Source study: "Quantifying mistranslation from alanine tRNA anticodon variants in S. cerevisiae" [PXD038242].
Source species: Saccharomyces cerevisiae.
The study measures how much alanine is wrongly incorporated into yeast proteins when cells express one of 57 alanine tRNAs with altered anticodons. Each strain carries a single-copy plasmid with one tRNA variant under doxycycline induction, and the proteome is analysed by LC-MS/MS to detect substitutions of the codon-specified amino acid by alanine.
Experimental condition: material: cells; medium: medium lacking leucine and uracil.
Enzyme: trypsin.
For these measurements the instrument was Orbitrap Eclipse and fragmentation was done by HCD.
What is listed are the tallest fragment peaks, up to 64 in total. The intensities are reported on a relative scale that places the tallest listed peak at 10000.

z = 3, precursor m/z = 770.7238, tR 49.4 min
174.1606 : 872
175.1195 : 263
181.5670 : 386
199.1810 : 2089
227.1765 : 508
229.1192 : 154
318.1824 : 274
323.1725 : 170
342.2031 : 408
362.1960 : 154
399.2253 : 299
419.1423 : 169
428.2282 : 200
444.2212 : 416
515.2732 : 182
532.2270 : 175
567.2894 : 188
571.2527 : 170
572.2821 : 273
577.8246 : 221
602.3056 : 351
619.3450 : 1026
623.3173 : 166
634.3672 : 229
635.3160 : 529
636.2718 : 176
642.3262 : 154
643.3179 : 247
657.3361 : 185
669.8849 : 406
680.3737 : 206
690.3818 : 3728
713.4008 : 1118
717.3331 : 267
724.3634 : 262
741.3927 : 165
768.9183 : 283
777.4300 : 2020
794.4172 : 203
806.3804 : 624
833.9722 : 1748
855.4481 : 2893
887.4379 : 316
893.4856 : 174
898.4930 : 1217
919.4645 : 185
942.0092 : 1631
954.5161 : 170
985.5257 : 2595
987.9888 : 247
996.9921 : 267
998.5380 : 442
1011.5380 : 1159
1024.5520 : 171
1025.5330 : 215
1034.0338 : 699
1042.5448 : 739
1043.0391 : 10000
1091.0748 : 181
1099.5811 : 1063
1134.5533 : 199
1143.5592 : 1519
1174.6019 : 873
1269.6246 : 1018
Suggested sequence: FK(ac)PPTQQATPDK(ac)K(ac)DSPGWR - 35%; or anything else - 65%
Assignments: y1 175.12, y4 515.27, y5 602.31, y6 717.33, y7 887.44, y7²⁺ 444.22, y10 1269.62, y10²⁺ 635.32, y17²⁺ 996.99, b2 318.18, b6 741.39, y17-H2O²⁺ 987.99, b6-NH3 724.36, b6-H2O²⁺ 362.20, a6 713.40